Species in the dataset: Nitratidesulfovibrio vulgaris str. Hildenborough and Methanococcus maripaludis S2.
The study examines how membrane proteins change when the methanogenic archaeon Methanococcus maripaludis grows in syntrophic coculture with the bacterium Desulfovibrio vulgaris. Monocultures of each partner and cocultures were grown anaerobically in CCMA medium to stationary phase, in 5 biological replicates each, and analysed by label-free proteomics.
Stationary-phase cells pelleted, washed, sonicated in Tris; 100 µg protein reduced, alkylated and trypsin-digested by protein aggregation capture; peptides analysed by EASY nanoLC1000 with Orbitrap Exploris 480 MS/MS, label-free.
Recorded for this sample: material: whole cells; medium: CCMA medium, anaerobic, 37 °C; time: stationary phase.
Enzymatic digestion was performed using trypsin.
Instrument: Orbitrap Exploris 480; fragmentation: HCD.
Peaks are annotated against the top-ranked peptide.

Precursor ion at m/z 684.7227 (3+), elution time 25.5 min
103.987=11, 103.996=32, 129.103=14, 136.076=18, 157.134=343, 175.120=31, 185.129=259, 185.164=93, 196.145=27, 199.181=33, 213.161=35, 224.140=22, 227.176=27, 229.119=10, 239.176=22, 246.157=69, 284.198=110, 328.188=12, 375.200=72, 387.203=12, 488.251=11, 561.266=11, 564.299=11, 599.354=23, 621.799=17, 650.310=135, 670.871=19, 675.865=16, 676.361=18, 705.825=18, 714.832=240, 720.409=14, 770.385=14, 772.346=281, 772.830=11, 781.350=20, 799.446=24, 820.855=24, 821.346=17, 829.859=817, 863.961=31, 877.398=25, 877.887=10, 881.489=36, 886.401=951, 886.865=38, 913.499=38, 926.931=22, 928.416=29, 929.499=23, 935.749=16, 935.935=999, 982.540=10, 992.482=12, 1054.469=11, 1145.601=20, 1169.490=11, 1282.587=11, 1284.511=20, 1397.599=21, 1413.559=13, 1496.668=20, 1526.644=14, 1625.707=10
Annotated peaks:
y1: 175.12
y13²⁺: 670.87
y14²⁺: 720.41
y16²⁺: 799.45
y17²⁺: 863.96
y18²⁺: 913.50
b2: 227.18
a2: 199.18
Match: LLVESAVGATDKGSIHLSVR
ID confidence: high, 90%
Formula: C89H154N26O29; Error: +4.3 ppm; Matched intensity: 4%; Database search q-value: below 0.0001; Protein: Response regulator (DVU_2580, Q728M3); Protein positions: 658-677; Precursor neutral mass: 2051.146 Da
Further peaks fit a co-eluting peptide: AIVIDDEGGTRFGYADEAR [z=3] - b2 185.13, y2 246.16, b3 284.20, y3 375.20, y5 561.27, y7 781.35, y8 928.42